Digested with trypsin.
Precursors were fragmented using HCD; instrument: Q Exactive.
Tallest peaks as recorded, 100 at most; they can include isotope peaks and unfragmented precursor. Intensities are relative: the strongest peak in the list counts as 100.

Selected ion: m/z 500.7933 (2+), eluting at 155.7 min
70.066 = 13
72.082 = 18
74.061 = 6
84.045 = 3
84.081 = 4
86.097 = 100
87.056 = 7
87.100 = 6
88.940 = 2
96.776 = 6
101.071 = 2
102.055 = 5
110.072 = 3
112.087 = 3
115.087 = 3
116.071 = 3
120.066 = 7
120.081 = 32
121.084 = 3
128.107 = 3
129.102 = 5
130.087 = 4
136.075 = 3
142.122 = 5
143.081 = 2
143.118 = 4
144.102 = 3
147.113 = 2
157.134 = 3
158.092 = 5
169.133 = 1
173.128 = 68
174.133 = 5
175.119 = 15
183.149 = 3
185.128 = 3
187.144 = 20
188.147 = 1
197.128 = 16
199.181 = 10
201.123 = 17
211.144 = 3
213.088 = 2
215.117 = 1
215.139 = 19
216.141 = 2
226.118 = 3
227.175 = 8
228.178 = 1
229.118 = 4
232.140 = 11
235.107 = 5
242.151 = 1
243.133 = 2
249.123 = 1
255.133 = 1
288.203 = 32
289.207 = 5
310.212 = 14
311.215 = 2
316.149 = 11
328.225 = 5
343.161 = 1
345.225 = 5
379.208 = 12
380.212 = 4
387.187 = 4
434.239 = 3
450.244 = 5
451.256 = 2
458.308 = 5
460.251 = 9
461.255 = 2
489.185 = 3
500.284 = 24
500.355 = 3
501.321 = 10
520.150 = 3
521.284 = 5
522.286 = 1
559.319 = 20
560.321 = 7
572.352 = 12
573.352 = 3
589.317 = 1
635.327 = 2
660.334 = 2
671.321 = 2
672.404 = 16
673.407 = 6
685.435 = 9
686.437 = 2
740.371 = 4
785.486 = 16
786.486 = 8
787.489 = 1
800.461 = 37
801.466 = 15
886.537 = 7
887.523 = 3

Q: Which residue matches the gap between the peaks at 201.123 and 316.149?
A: With a residue mass of 115.027, aspartate (D) matches the gap of 115.026.

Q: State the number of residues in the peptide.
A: It has 9 residues.

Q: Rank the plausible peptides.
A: SIDLNLLGR (prob. 0.99)

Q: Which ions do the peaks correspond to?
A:
86.097,L/I immonium
87.056,N immonium
87.100,L/I immonium isotope
112.087,R-17 immonium
158.092,y1-17
173.128,a2
174.133,a2 isotope
175.119,y1
199.181,int LL-28
201.123,b2
227.175,int LL
228.178,int LL isotope
229.118,int ID
232.140,y2
316.149,b3
343.161,int DLN
345.225,y3
458.308,y4
572.352,y5
573.352,y5 isotope
685.435,y6
686.437,y6 isotope
800.461,y7
801.466,y7 isotope

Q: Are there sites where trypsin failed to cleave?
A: No missed cleavages.

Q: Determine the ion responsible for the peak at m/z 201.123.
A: At m/z 201.123: b2, corresponding to the first 2 residues (SI), charge 1+.